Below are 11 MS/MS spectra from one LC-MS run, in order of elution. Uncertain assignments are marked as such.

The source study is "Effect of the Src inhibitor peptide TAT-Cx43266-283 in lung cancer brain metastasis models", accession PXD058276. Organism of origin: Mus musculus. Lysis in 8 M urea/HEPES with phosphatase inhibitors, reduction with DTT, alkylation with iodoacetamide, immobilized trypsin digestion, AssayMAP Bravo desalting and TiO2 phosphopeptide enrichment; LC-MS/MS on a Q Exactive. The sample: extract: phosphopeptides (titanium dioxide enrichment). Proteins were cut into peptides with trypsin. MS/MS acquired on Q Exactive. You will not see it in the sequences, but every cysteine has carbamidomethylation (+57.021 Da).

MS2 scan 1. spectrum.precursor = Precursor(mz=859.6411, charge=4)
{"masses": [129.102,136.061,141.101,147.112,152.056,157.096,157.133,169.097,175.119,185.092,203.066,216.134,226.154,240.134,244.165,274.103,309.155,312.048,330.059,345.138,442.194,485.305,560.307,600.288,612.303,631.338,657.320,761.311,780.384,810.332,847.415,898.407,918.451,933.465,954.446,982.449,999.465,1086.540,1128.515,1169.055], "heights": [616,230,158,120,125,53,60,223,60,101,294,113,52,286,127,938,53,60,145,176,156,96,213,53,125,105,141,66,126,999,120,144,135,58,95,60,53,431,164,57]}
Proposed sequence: SDAAPAASDSKPSSAEPAPSSKET(ph)PAASEAPSSAAK
Assignment confidence: long shot
Also possible: SDAAPAASDSKPSSAEPAPSS(ph)KETPAASEAPSSAAK - long shot; SDAAPAASDSKPSSAEPAPS(ph)SKETPAASEAPSSAAK - long shot
The site of the modification is ambiguous.
Organism: Mus musculus
Fragment annotation, taking the likeliest candidate: 129.10 (y1-H2O+), 141.10 (int. AP-CO), 147.11 (y1+), 157.10 (int. PS-CO), 169.10 (int. AP), 185.09 (int. PS), 203.07 (b2+), 216.13 (int. SK), 226.15 (int. KP), 240.13 (int. AAP), 274.10 (b3+), 345.14 (b4+), 442.19 (b5+), 560.31 (y6+), 631.34 (y7+), 847.42 (y9+), 898.41 (y18++), 918.45 (y10+), 933.47 (y20-H3PO4++), 982.45 (y20++), 1086.54 (y12+), 1169.06 (y25-H3PO4++)

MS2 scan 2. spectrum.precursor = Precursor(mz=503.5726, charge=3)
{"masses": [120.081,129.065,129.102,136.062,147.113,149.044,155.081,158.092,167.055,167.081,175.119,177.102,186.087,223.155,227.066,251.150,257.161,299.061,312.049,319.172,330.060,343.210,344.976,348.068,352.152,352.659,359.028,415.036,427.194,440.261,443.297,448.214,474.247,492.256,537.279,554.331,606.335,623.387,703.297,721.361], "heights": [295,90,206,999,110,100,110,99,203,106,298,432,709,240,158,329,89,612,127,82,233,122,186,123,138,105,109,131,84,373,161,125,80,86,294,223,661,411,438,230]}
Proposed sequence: HLPGSGQQPS(ph)PPAR
Assignment confidence: very likely
Formula: C61H98N21O22P | Precursor error: +1.8 ppm | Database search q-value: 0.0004 | Organism: Mus musculus
Fragment annotation: 158.09 (y1-NH3+), 175.12 (y1+), 223.16 (a2+), 251.15 (b2+), 343.21 (y3+), 352.66 (y6++), 427.19 (int. PGSGQ), 440.26 (y4+), 474.25 (b5-H2O+), 492.26 (b5+), 606.34 (y6-H3PO4+)

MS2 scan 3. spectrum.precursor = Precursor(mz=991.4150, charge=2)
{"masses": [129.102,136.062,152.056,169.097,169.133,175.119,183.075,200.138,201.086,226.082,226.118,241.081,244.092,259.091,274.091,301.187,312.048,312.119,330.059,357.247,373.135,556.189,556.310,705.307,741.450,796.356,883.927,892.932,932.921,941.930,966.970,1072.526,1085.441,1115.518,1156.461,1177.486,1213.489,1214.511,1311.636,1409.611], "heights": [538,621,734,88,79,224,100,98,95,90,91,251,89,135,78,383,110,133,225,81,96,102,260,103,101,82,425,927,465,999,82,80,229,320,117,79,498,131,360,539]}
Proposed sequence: EAEENPVGACESQGS(ph)PLK
Assignment confidence: likely
Also possible: EAEENPVGACES(ph)QGSPLK - long shot
The site of the modification is ambiguous.
Organism: Mus musculus
Fragment annotation, taking the likeliest candidate: 129.10 (y1-H2O+), 183.08 (b2-H2O+), 201.09 (b2+), 312.12 (b3-H2O+), 357.25 (y3+), 373.14 (int. EEN), 556.19 (b5-NH3+), 705.31 (y13++), 796.36 (y7+), 1085.44 (y9+), 1115.52 (y11-H3PO4+), 1156.46 (y10+), 1213.49 (y11+), 1311.64 (y13-H3PO4+), 1409.61 (y13+)

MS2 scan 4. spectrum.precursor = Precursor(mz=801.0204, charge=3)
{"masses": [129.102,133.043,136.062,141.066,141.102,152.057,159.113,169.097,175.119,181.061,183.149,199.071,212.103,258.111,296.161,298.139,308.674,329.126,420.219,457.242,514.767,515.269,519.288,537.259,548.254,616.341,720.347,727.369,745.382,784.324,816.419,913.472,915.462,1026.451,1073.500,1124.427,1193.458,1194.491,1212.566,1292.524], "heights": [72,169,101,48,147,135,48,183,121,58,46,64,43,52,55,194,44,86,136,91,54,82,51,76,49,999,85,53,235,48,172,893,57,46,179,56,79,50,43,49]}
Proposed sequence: ESGPGS(ph)PAHIESVCPAEPVSASR
Assignment confidence: likely
Also possible: ES(ph)GPGSPAHIESVCPAEPVSASR - long shot; ESGPGSPAHIES(ph)VCPAEPVSASR - long shot
The site of the modification is ambiguous.
Organism: Mus musculus
Fragment annotation, taking the likeliest candidate: 133.04 (imm(C(cam))), 141.10 (int. PA-CO), 169.10 (int. PA), 175.12 (y1+), 199.07 (b2-H2O+), 212.10 (int. GPG), 298.14 (int. PAE), 308.67 (y6++), 329.13 (int. CPA), 420.22 (y4+), 457.24 (y9++), 519.29 (y5+), 537.26 (y10++), 616.34 (y6+), 727.37 (y7-H2O+), 745.38 (y7+), 816.42 (y8+), 913.47 (y9+), 1073.50 (y10+)

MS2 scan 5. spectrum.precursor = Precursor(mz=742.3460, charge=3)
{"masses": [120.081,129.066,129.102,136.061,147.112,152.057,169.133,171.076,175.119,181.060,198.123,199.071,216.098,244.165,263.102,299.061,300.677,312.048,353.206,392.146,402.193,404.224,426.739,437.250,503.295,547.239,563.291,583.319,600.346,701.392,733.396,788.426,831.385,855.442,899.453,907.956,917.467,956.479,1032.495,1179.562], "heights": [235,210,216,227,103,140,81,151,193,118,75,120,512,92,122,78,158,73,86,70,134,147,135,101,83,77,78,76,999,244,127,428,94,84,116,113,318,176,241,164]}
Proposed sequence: TNPPGGKGS(ph)GIFDESTPVQTR
Assignment confidence: near certain
Formula: C91H146N27O36P | Precursor error: +0.0 ppm | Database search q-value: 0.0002 | Organism: Mus musculus
Fragment annotation: 120.08 (imm(F)), 175.12 (y1+), 199.07 (b2-NH3+), 216.10 (b2+), 263.10 (int. FD), 300.68 (y5++), 392.15 (int. FDE), 404.22 (y3+), 437.25 (int. PPGGK), 503.30 (y4+), 583.32 (y5-NH3+), 600.35 (y5+), 701.39 (y6+), 788.43 (y7+), 899.45 (y8-H2O+), 907.96 (y18-H3PO4++), 917.47 (y8+), 956.48 (y19-H3PO4++), 1032.50 (y9+), 1179.56 (y10+)

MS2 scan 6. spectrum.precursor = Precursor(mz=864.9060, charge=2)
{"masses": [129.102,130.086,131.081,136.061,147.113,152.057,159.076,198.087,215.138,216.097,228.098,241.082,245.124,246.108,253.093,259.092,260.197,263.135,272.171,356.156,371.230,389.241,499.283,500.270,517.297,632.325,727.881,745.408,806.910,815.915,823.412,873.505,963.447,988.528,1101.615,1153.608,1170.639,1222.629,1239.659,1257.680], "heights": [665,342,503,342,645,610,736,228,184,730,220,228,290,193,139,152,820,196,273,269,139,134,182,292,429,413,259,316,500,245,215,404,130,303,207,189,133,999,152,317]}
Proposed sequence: SASQSS(ph)LDKLDQELK
Assignment confidence: likely
Also possible: SASQS(ph)SLDKLDQELK - long shot
The site of the modification is ambiguous.
Organism: Mus musculus
Fragment annotation, taking the likeliest candidate: 129.10 (y1-H2O+), 130.09 (y1-NH3+), 131.08 (a2+), 147.11 (y1+), 159.08 (b2+), 198.09 (int. SQ-H2O), 216.10 (int. SQ), 228.10 (b3-H2O+), 246.11 (b3+), 260.20 (y2+), 356.16 (b4-H2O+), 371.23 (y3-H2O+), 389.24 (y3+), 499.28 (y4-H2O+), 500.27 (y4-NH3+), 517.30 (y4+), 632.33 (y5+), 745.41 (y6+), 815.92 (parent-H3PO4++), 873.51 (y7+), 988.53 (y8+), 1101.62 (y9+), 1170.64 (y10-H3PO4+)

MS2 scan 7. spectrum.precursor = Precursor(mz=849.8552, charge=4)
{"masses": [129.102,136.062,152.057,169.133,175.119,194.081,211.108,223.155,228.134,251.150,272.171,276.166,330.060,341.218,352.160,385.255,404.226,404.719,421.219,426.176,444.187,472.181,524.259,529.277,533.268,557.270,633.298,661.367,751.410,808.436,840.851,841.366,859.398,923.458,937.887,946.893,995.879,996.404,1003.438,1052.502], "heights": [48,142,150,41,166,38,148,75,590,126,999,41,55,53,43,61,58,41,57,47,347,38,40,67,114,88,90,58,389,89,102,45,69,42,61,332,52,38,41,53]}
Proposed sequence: VQIPVS(ph)HPDPEPVSDNEDDSYDEEVHDPR
Assignment confidence: long shot
Also possible: VQIPVSHPDPEPVS(ph)DNEDDSYDEEVHDPR - long shot; VQIPVSHPDPEPVSDNEDDS(ph)YDEEVHDPR - long shot; VQIPVSHPDPEPVSDNEDDSY(ph)DEEVHDPR - long shot
The site of the modification is ambiguous.
Fragment annotation, taking the likeliest candidate: 175.12 (y1+), 211.11 (b2-NH3+), 228.13 (b2+), 272.17 (y2+), 341.22 (b3+), 352.16 (int. VHD), 524.26 (y4+)

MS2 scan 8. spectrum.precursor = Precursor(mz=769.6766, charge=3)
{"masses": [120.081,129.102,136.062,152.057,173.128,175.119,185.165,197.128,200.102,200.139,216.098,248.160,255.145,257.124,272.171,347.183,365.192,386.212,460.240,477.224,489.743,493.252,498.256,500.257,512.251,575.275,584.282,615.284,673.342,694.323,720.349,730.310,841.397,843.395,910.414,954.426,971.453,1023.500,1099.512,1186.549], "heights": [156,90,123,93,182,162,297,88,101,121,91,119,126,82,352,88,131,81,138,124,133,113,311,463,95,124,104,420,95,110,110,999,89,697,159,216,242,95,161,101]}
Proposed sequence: NLHQSNFS(ph)LSGAQIDDNNPR
Assignment confidence: very likely
Formula: C92H144N31O37P | Precursor error: +0.1 ppm | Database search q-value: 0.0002 | Organism: Mus musculus
Fragment annotation: 120.08 (imm(F)), 175.12 (y1+), 200.10 (int. AQ), 200.14 (a2+), 216.10 (int. QS), 255.15 (y2-NH3+), 257.12 (int. GAQ), 272.17 (y2+), 347.18 (b3-H2O+), 365.19 (b3+), 386.21 (y3+), 477.22 (y8-H2O++), 493.25 (b4+), 500.26 (y4+), 512.25 (b9-H3PO4++), 584.28 (b11-H3PO4++), 615.28 (y5+), 694.32 (b6+), 730.31 (y6+), 841.40 (b7+), 843.40 (y7+), 910.41 (b8-H3PO4+), 954.43 (y8-NH3+), 971.45 (y8+), 1023.50 (b9-H3PO4+), 1099.51 (y10+), 1186.55 (y11+)

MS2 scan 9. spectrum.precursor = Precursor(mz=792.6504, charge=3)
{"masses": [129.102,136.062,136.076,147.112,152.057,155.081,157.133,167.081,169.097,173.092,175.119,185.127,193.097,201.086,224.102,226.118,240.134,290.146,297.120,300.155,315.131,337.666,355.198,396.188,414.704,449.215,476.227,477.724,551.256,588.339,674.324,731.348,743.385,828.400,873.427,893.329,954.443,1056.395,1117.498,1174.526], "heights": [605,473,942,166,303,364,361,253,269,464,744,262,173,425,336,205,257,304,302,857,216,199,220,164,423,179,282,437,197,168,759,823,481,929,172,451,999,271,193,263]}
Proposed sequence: AEENNSGVESSGYGS(ph)PGPTWDR
Assignment confidence: near certain
Formula: C95H139N28O42P | Precursor error: -1.9 ppm | Organism: Mus musculus
Fragment annotation: 136.08 (imm(Y)), 155.08 (int. PG), 173.09 (a2+), 175.12 (y1+), 201.09 (b2+), 290.15 (y2+), 337.67 (y5++), 414.70 (y7++), 449.22 (y8-H3PO4++), 476.23 (y3+), 477.72 (y9-H3PO4++), 674.32 (y5+), 731.35 (y6+), 828.40 (y7+), 954.44 (y9-H3PO4+), 1117.50 (y10-H3PO4+), 1174.53 (y11-H3PO4+)

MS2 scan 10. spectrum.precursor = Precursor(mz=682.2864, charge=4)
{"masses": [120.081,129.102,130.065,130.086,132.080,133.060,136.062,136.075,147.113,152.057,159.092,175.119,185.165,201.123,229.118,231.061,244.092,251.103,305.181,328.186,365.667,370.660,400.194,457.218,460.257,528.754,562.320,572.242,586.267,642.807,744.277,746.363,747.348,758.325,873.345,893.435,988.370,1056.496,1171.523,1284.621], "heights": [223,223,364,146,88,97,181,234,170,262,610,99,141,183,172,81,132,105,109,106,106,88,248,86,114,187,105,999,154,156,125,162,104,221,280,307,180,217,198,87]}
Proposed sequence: GRADGDWDDQEVLDYFS(ph)DKESAK
Assignment confidence: near certain
Formula: C113H165N30O47P | Precursor error: -0.6 ppm | Organism: Mus musculus
Fragment annotation: 120.08 (imm(F)), 129.10 (y1-H2O+), 130.09 (y1-NH3+), 136.08 (imm(Y)), 147.11 (y1+), 159.09 (imm(W)), 201.12 (y2-NH3+), 229.12 (int. EV), 231.06 (int. DD), 244.09 (int. DQ), 305.18 (y3+), 328.19 (int. VLD), 370.66 (b7-H2O++), 400.19 (b4+), 457.22 (b5+), 528.75 (y9-H3PO4++), 562.32 (y5+), 572.24 (b6+), 586.27 (y10-H3PO4++), 642.81 (y11-H3PO4++), 746.36 (y7-H3PO4+), 758.33 (b7+), 873.35 (b8+), 893.44 (y8-H3PO4+), 988.37 (b9+), 1056.50 (y9-H3PO4+), 1171.52 (y10-H3PO4+), 1284.62 (y11-H3PO4+)

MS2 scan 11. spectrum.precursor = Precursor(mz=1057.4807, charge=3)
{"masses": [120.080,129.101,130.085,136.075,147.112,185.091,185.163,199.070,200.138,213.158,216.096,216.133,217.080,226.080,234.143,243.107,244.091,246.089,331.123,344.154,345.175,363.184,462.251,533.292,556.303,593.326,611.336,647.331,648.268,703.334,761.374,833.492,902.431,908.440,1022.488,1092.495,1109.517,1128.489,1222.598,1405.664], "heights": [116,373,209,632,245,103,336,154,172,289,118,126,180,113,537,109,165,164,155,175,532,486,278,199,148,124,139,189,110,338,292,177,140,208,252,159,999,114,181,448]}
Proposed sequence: VITNQYNS(ph)PTGLYSSENISNFNNAVESK
Assignment confidence: likely
Also possible: VITNQYNSPTGLYS(ph)SENISNFNNAVESK - long shot; VITNQYNSPTGLYSS(ph)ENISNFNNAVESK - long shot
The site of the modification is ambiguous.
Organism: Mus musculus
Fragment annotation, taking the likeliest candidate: 120.08 (imm(F)), 129.10 (y1-H2O+), 130.09 (y1-NH3+), 136.08 (imm(Y)), 147.11 (y1+), 185.16 (a2+), 199.07 (int. SE-H2O), 213.16 (b2+), 216.10 (int. TN), 216.13 (y2-H2O+), 217.08 (int. SE), 226.08 (int. EN-H2O), 234.14 (y2+), 243.11 (int. NQ), 244.09 (int. EN), 331.12 (int. SEN), 344.15 (int. TNQ), 345.18 (y3-H2O+), 363.18 (y3+), 462.25 (y4+), 533.29 (y5+), 556.30 (b5+), 647.33 (y6+), 761.37 (y7+), 902.43 (b8-H3PO4+), 908.44 (y8+), 1022.49 (y9+), 1092.50 (y10-NH3+), 1109.52 (y10+), 1222.60 (y11+)